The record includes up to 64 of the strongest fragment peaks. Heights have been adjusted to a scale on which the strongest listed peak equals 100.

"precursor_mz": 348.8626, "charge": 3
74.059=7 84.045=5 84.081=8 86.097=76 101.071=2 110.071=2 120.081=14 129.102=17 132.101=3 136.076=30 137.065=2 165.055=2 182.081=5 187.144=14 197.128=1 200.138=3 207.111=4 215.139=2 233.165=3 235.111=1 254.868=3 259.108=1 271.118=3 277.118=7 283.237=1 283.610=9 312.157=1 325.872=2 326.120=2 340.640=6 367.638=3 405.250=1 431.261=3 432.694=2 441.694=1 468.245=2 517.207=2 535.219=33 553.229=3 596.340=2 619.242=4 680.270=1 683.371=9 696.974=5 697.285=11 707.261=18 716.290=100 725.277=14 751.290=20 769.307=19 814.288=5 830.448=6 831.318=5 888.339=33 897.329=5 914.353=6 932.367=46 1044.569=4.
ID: TLFSKAKSY (confidence 99%)
Theoretical neutral mass: 1043.5651 Da | Error: +0.8 ppm | Protein's organism: Homo sapiens | Measured neutral mass: 1043.566 Da | Order not shown by the fragments: T1-L2, A6-S8
Fragment annotation:
m/z 182.081: y1
m/z 468.245: y4
m/z 596.340: y5
m/z 683.371: y6
m/z 830.448: y7
m/z 215.139: b2
m/z 197.128: b2-H2O
m/z 74.059: a1
m/z 187.144: a2
m/z 1044.569: parent
m/z 84.081: imm K-NH3
m/z 86.097: imm L/I
m/z 120.081: imm F
m/z 136.076: imm Y

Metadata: The sample was sourced from Homo sapiens. Recorded for this sample: extract: MHC class I immunoprecipitated peptides. Proteolytic digestion was not part of the sample preparation. Instrument for these spectra: orbitrap.